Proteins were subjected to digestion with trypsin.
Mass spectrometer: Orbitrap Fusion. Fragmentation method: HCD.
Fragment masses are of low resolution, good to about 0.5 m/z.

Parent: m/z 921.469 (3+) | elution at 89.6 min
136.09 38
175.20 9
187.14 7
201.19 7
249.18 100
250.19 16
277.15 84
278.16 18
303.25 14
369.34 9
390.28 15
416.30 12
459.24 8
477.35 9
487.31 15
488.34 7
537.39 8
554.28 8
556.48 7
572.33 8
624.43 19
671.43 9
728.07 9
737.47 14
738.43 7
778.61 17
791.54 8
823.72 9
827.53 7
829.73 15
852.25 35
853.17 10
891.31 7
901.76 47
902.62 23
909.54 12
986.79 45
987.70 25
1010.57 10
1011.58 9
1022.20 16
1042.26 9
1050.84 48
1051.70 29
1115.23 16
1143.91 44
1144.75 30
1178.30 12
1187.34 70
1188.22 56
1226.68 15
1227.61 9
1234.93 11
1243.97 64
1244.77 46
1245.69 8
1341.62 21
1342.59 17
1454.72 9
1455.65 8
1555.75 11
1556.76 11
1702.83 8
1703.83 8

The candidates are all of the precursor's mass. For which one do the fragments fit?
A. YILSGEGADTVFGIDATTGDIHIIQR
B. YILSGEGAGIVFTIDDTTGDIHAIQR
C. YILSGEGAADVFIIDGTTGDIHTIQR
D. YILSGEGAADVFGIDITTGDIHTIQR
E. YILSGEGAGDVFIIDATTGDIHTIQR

B. b and y ions that find a matching peak: 14 for A, 31 for B, 14 for C, 14 for D and 14 for E.

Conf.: confident
Ion assignments: 136.09 [imm(Y)], 175.20 [y1], 249.18 [a2], 277.15 [b2], 303.25 [y2], 369.34 [y6²⁺], 390.28 [b3], 416.30 [y3], 459.24 [b4-H2O], 477.35 [b4], 487.31 [y4], 556.48 [y10²⁺], 624.43 [y5], 671.43 [y12²⁺], 728.07 [y13²⁺], 737.47 [y6], 738.43 [y6 13C], 778.61 [y14²⁺], 791.54 [b8], 829.73 [y24³⁺], 852.25 [y15²⁺ or y7], 891.31 [y8-H2O], 901.76 [y16²⁺], 909.54 [y8], 986.79 [y18²⁺], 1010.57 [y9], 1022.20 [y19²⁺], 1050.84 [y20²⁺], 1115.23 [y21²⁺], 1143.91 [y22²⁺], 1178.30 [y23-H2O²⁺], 1187.34 [y23²⁺], 1226.68 [y11], 1227.61 [y11 13C], 1243.97 [y24²⁺], 1341.62 [y12], 1342.59 [y12 13C], 1454.72 [y13], 1455.65 [y13 13C], 1555.75 [y14], 1556.76 [y14 13C], 1702.83 [y15], 1703.83 [y15 13C]